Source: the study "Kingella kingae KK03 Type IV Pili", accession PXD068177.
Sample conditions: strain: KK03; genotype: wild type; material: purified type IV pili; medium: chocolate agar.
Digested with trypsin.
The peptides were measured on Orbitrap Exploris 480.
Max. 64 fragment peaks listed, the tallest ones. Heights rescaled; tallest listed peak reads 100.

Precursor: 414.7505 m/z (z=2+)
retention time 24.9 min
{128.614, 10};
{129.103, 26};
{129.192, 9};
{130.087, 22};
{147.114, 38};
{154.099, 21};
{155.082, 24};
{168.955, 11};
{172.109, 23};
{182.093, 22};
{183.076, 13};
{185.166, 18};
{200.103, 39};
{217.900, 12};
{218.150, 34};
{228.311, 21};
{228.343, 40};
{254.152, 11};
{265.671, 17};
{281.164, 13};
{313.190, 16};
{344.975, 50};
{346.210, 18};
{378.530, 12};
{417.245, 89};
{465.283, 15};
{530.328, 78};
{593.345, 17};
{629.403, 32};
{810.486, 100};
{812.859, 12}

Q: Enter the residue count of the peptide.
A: 8 residues long.

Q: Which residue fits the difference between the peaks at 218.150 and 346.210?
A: Gap of 128.060 observed, consistent with residue mass 128.059 for glutamine (Q).

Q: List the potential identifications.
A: QAVLAQAK (99%)

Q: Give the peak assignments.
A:
129.103  y1-H2O
130.087  y1-NH3
147.114  y1
172.109  a2
182.093  b2-H2O
183.076  b2-NH3
200.103  b2
218.150  y2
265.671  y5++
281.164  b3-H2O
313.190  LAQ internal
346.210  y3
417.245  y4
465.283  b5-H2O
530.328  y5
593.345  b6-H2O
629.403  y6